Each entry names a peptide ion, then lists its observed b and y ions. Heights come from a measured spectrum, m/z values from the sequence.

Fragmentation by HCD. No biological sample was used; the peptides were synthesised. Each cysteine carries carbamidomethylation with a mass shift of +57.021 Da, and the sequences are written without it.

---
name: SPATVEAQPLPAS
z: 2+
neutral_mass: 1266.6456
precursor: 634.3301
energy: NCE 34
mass_to_charge: [177.087, 185.092, 256.129, 274.140, 357.177, 387.224, 456.245, 484.277, 585.288, 656.325, 784.384, 881.436, 994.520]
height: [5, 4, 23, 100, 10, 2, 8, 4, 19, 18, 47, 2, 5]
annotation: ["y2", "b2", "b3", "y3", "b4", "y4", "b5", "y5", "b6", "b7", "b8", "b9", "b10"]

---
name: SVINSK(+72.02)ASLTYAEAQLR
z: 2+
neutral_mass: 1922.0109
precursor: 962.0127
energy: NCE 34
mass_to_charge: [175.119, 187.108, 288.203, 416.262, 487.299, 687.378, 850.442, 951.489, 1064.573, 1151.605, 1222.643, 1422.759, 1509.791]
height: [100, 34, 11, 12, 28, 16, 25, 29, 21, 71, 69, 20, 27]
annotation: ["y1", "b2", "y2", "y3", "y4", "y6", "y7", "y8", "y9", "y10", "y11", "y12", "y13"]

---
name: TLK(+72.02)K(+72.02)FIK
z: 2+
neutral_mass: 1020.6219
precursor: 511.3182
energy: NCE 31
mass_to_charge: [147.113, 215.139, 260.197, 404.252, 407.265, 415.255, 438.265, 460.794, 607.381, 615.371, 807.497, 920.582]
height: [69, 33, 20, 3, 20, 13, 7, 22, 27, 6, 100, 23]
annotation: ["y1", "b2", "y2", "y5++", "y3", "b3", "b6++", "y6++", "y4", "b4", "y5", "y6"]

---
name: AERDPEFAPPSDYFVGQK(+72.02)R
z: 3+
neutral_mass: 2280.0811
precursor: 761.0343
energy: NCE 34
mass_to_charge: [175.119, 201.087, 375.235, 423.193, 458.712, 472.215, 485.261, 503.294, 507.238, 560.315, 634.817, 659.383, 683.344, 698.310, 806.452, 845.379, 916.416, 969.515, 1084.542, 1171.574, 1268.627, 1312.580, 1365.680]
height: [27, 3, 5, 7, 3, 17, 5, 4, 4, 47, 9, 29, 79, 22, 26, 26, 100, 49, 15, 23, 54, 13, 19]
annotation: ["y1", "b2", "y2", "b7++", "b8++", "b4", "y7++", "y3", "b9++", "y4", "y10++", "y5", "y11++", "b6", "y6", "b7", "b8", "y7", "y8", "y9", "y10", "b12", "y11"]

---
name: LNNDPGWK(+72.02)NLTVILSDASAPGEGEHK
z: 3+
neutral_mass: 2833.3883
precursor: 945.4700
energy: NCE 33
mass_to_charge: [147.113, 228.134, 284.172, 342.177, 377.180, 413.214, 456.215, 457.204, 470.236, 556.262, 592.763, 599.278, 612.804, 656.300, 663.328, 753.353, 755.381, 769.404, 797.358, 824.390, 869.462, 911.422, 919.468, 982.459, 997.474, 1019.526, 1090.055, 1097.486, 1111.517, 1184.518, 1189.603, 1224.601, 1297.602, 1325.648, 1410.686, 1424.717, 1509.754, 1610.802]
height: [5, 30, 16, 4, 10, 2, 4, 28, 13, 2, 4, 4, 3, 10, 7, 100, 3, 3, 17, 21, 8, 27, 39, 27, 16, 5, 10, 18, 5, 57, 13, 6, 30, 5, 19, 10, 7, 6]
annotation: ["y1", "b2", "y2", "b3", "y7++", "y3", "y9++", "b4", "y4", "b9++", "y12++", "y5", "b10++", "y6", "b11++", "y7", "y15++", "b13++", "b7", "y8", "b15++", "y9", "y18++", "y10", "b8", "y19++", "b20++", "y11", "b9", "y12", "y22++", "b10", "y13", "b11", "y14", "b12", "y15", "y16"]

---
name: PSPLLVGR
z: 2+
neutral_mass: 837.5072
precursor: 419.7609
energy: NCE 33
mass_to_charge: [175.119, 185.092, 327.719, 331.209, 444.293, 557.377, 654.430, 741.462]
height: [100, 45, 26, 22, 80, 49, 94, 48]
annotation: ["y1", "b2", "y6++", "y3", "y4", "y5", "y6", "y7"]

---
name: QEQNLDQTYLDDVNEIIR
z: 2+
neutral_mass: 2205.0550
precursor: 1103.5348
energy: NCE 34
mass_to_charge: [175.119, 258.108, 288.203, 386.167, 401.287, 743.441, 858.468, 973.495, 1086.579, 1249.642, 1350.690, 1478.749, 1593.776]
height: [100, 40, 27, 21, 29, 55, 52, 49, 49, 46, 39, 18, 17]
annotation: ["y1", "b2", "y2", "b3", "y3", "y6", "y7", "y8", "y9", "y10", "y11", "y12", "y13"]

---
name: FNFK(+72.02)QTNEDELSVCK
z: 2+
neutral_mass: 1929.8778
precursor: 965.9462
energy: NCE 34
mass_to_charge: [147.113, 262.119, 406.212, 409.187, 609.303, 1196.522]
height: [14, 100, 4, 28, 7, 8]
annotation: ["y1", "b2", "y3", "b3", "b4", "b9"]

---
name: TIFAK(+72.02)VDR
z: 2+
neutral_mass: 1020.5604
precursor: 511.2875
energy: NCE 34
mass_to_charge: [175.119, 215.139, 290.146, 295.169, 317.184, 330.687, 362.207, 389.214, 404.222, 589.330, 660.367, 807.436, 920.520]
height: [17, 18, 3, 2, 1, 1, 2, 8, 5, 17, 30, 100, 1]
annotation: ["y1", "b2", "y2", "y4++", "b5++", "y5++", "b3", "y3", "y6++", "y4", "y5", "y6", "y7"]

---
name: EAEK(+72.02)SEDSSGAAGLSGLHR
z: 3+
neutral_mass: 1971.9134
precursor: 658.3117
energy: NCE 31
mass_to_charge: [175.119, 201.087, 241.645, 285.161, 312.178, 341.703, 370.214, 405.733, 425.262, 441.251, 469.762, 482.283, 513.278, 530.246, 556.794, 569.315, 582.239, 614.307, 617.757, 678.829, 682.399, 722.345, 739.421, 746.320, 746.326, 810.458, 822.403, 861.347, 881.495, 886.924, 922.443, 938.517, 1025.549, 1035.411, 1163.470, 1227.608, 1291.528, 1443.682]
height: [82, 17, 5, 10, 18, 5, 12, 21, 8, 6, 7, 24, 19, 7, 24, 87, 30, 19, 3, 12, 22, 28, 100, 5, 5, 73, 8, 4, 9, 2, 10, 38, 14, 1, 1, 6, 2, 5]
annotation: ["y1", "b2", "y4++", "y5++", "y2", "y6++", "y7++", "y8++", "y3", "y9++", "y10++", "y4", "y11++", "b4", "y12++", "y5", "b11++", "y13++", "b12++", "y14++", "y6", "y15++", "y7", "b6", "b15++", "y8", "y16++", "b7", "y9", "y17++", "y18++", "y10", "y11", "b9", "b11", "y13", "b13", "y15"]

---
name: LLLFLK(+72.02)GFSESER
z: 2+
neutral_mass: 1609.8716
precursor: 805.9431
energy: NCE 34
mass_to_charge: [175.119, 227.175, 304.162, 340.259, 391.194, 487.328, 506.241, 520.236, 607.268, 754.337, 811.358, 1011.474, 1124.558, 1271.627, 1384.711]
height: [23, 74, 3, 27, 10, 11, 5, 6, 14, 13, 100, 74, 53, 48, 20]
annotation: ["y1", "b2", "y2", "b3", "y3", "b4", "y8++", "y4", "y5", "y6", "y7", "y8", "y9", "y10", "y11"]

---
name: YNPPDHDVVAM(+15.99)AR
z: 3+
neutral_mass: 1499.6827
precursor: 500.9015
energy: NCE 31
mass_to_charge: [175.119, 197.099, 246.156, 278.114, 393.191, 457.729, 464.229, 554.757, 563.297, 563.769, 612.296, 662.365, 669.317, 724.305, 777.392, 914.451, 1029.478, 1108.506, 1126.531]
height: [27, 1, 2, 23, 7, 8, 15, 3, 11, 17, 100, 7, 5, 1, 5, 2, 1, 1, 4]
annotation: ["y1", "y3++", "y2", "b2", "y3", "y8++", "y4", "b10++", "y5", "y10++", "y11++", "y6", "y12++", "b6", "y7", "y8", "y9", "b10", "y10"]

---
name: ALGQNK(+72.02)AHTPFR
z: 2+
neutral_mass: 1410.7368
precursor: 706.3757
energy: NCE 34
mass_to_charge: [175.119, 185.128, 242.150, 322.187, 419.240, 520.288, 585.804, 614.315, 657.347, 684.367, 728.384, 928.500, 1042.543, 1227.623]
height: [100, 43, 15, 8, 82, 50, 8, 7, 45, 11, 45, 15, 22, 13]
annotation: ["y1", "b2", "b3", "y2", "y3", "y4", "y9++", "y10++", "y5", "b6", "y6", "y7", "y8", "y10"]